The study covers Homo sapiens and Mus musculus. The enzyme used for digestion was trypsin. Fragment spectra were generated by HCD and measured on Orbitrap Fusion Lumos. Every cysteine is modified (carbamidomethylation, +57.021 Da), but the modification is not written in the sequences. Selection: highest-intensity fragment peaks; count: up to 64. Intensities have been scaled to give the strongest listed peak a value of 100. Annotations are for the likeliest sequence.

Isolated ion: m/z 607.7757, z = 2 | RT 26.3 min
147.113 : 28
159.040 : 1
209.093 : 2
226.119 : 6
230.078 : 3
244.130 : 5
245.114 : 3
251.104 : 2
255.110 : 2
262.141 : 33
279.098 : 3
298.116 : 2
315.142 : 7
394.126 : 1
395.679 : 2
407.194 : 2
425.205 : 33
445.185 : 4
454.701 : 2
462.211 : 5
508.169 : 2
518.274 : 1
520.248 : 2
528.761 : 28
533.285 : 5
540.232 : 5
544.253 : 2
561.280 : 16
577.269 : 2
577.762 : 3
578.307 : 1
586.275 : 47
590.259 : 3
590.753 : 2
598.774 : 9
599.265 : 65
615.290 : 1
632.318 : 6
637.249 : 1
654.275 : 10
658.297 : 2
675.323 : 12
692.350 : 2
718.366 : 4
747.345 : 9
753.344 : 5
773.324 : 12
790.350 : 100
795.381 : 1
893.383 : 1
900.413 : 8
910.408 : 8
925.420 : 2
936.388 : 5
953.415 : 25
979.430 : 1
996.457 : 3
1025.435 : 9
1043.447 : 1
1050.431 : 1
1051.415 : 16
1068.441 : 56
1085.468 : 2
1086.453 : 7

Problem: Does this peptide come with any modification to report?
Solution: Yes. The peptide carries the following: carbamylation on the N-terminus.

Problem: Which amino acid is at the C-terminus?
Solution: Lysine [K].

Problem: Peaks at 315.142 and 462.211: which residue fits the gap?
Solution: The step is 147.069; phenylalanine (F) has residue mass 147.068 and matches it.

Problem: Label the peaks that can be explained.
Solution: 147.11 (y1); 159.04 (b1); 230.08 (int ND); 244.13 (y2-H2O); 245.11 (y2-NH3); 251.10 (int DY-CO); 262.14 (y2); 279.10 (int DY); 298.12 (b2-NH3); 315.14 (b2); 394.13 (int DYD); 395.68 (b6++); 407.19 (y3-H2O); 425.21 (y3); 445.19 (b3-NH3); 462.21 (b3); 508.17 (int NDYD); 520.25 (y8-NH3++); 528.76 (y8++); 533.29 (a4); 540.23 (y4); 544.25 (b4-NH3); 561.28 (b4); 598.77 (precursor-H2O++); 599.27 (precursor-NH3++); 637.25 (y5-NH3); 654.28 (y5); 658.30 (b5-NH3); 675.32 (b5); 753.34 (y6); 773.32 (b6-NH3); 790.35 (b6); 900.41 (y7); 925.42 (a7); 936.39 (b7-NH3); 953.42 (b7); 1050.43 (b8-H2O); 1051.42 (b8-NH3); 1068.44 (b8)

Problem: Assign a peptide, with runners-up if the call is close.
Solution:
1. [Carbamyl]-DRFVNDYDK, high, 90%

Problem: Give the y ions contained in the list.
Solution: y1, y2, y3, y4, y5, y6, y7 and y8.